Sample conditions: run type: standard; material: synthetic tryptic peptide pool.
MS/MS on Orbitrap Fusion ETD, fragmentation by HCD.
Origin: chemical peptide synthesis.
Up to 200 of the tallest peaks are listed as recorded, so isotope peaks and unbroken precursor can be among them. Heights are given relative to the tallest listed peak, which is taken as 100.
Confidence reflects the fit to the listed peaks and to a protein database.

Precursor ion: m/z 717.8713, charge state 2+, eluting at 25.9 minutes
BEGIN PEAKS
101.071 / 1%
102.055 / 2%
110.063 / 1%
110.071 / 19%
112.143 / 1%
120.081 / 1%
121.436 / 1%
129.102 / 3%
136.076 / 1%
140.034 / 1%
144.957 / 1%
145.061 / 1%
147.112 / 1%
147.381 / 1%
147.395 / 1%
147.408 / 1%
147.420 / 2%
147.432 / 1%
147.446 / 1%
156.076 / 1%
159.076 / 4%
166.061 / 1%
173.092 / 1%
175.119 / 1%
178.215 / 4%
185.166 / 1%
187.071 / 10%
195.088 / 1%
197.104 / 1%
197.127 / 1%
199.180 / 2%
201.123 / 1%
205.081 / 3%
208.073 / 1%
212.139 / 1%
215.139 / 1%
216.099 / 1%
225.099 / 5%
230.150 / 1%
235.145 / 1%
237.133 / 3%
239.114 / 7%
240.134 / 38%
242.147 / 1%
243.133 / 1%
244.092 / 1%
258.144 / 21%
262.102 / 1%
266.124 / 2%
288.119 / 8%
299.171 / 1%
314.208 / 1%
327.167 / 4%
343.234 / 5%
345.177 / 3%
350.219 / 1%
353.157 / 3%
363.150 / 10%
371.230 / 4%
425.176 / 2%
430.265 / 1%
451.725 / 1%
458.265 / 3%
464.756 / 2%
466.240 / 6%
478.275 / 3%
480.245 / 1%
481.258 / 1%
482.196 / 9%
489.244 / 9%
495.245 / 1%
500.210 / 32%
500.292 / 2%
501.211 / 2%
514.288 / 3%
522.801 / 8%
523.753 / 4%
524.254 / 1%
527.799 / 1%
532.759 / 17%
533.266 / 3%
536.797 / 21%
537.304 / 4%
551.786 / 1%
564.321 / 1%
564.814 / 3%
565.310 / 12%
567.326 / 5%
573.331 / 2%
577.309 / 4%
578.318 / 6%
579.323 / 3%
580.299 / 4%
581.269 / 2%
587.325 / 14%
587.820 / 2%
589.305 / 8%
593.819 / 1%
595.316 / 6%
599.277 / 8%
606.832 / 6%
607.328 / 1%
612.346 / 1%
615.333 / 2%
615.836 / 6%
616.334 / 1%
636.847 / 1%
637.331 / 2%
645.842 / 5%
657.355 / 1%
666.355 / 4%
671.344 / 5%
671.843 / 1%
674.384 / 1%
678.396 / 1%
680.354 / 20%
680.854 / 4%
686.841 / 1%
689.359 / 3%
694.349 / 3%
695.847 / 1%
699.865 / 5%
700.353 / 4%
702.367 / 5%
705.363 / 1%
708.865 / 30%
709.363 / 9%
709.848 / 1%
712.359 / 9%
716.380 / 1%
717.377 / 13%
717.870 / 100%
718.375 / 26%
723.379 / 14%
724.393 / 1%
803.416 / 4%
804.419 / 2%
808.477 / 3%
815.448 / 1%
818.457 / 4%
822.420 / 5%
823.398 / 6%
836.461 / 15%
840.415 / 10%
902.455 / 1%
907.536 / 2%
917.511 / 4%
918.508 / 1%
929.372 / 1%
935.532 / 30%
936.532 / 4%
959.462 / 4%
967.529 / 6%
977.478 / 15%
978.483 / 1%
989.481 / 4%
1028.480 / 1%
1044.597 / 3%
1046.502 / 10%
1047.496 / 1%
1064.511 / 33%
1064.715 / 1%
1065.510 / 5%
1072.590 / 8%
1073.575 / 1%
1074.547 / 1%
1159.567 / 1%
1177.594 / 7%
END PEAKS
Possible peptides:
#1 GSLISHQLVHTGEG | 99%
Modifications: none | Theoretical neutral mass: 1433.7263 Da | Mass error: +1.2 ppm | Intensity explained: 83% | Bond coverage: 13 of 13 | Order not shown by the fragments: none
Interpreted peaks:
205.081  y2
262.102  y3
363.150  y4
500.210  y5
599.277  y6
712.359  y7
840.415  y8
977.478  y9
489.244  y9^2
1064.511  y10
532.759  y10^2
1177.594  y11
589.305  y11^2
645.842  y12^2
689.359  y13^2
145.061  b2
258.144  b3
371.230  b4
458.265  b5
595.316  b6
723.379  b7
836.461  b8
935.532  b9
1072.590  b10
536.797  b10^2
587.325  b11^2
615.836  b12^2
680.354  b13^2
187.071  y2-18
244.092  y3-18
482.196  y5-18
581.269  y6-18
694.349  y7-18
823.398  y8-17
959.462  y9-18
1046.502  y10-18
523.753  y10-18^2
580.299  y11-18^2
637.331  y12-17^2
240.134  b3-18
577.309  b6-18
705.363  b7-18
818.457  b8-18
917.511  b9-18
527.799  b10-18^2
578.318  b11-18^2
606.832  b12-18^2
671.344  b13-18^2
230.150  a3
343.234  a4
430.265  a5
567.326  a6
808.477  a8
907.536  a9
1044.597  a10
708.865  precursor-18^2
717.870  precursor^2
159.076  internal TG
197.104  internal SH-28
201.123  internal SL
225.099  internal SH
237.133  internal VH
239.114  internal HT
242.147  internal QL
266.124  internal HQ
288.119  internal TGE
314.208  internal SLI
350.219  internal LVH
353.157  internal SHQ
425.176  internal HTGE
466.240  internal ISHQ
478.275  internal HQLV
101.071  imm(Q)
102.055  imm(E)
110.071  imm(H)
501.211  y5 13C
524.254  y10-18^2 13C
533.266  y10^2 13C
537.304  b10^2 13C
587.820  b11^2 13C
607.328  b12-18^2 13C
616.334  b12^2 13C
671.843  b13-18^2 13C
680.854  b13^2 13C
709.363  precursor-18^2 13C
718.375  precursor^2 13C
724.393  b7 13C
918.508  b9-18 13C
936.532  b9 13C
978.483  y9 13C
1047.496  y10-18 13C
1065.510  y10 13C
1073.575  b10 13C